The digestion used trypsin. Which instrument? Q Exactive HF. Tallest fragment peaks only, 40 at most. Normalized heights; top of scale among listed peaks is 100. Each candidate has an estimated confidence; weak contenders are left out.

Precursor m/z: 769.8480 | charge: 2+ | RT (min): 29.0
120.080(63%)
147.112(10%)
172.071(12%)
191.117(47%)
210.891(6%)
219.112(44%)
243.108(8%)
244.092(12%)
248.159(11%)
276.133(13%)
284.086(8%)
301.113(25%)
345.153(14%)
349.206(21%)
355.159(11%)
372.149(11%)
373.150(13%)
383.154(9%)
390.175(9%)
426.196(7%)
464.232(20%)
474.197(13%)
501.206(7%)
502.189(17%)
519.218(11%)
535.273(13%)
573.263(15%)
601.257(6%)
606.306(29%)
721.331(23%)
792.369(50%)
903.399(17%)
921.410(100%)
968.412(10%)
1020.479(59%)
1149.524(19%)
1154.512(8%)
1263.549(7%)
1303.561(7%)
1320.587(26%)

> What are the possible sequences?
1. FAGNEVEADAADTTK: fairly high

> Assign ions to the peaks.
921.41 y9, 120.08 imm F, 1020.48 y10, 792.37 y8, 191.12 a2, 219.11 b2, 606.31 y6, 1320.59 y13, 301.11 GNE internal, 721.33 y7, 349.21 y3, 464.23 y4, 1149.52 y11, 502.19 b5-NH3, 903.40 y9-H2O, 373.15 b4-NH3, 276.13 b3, 535.27 y5, 172.07 GN internal, 244.09 NE internal, 519.22 b5, 248.16 y2, 372.15 AGNE internal, 147.11 y1, 390.18 b4, 243.11 AGN internal, 1303.56 y13-NH3, 501.21 b5-H2O, 601.26 b6-NH3

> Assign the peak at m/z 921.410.
What appears at m/z 921.410 is y9, namely the last 9 residues (EADAADTTK), charge 1+.

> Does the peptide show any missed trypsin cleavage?
It has none.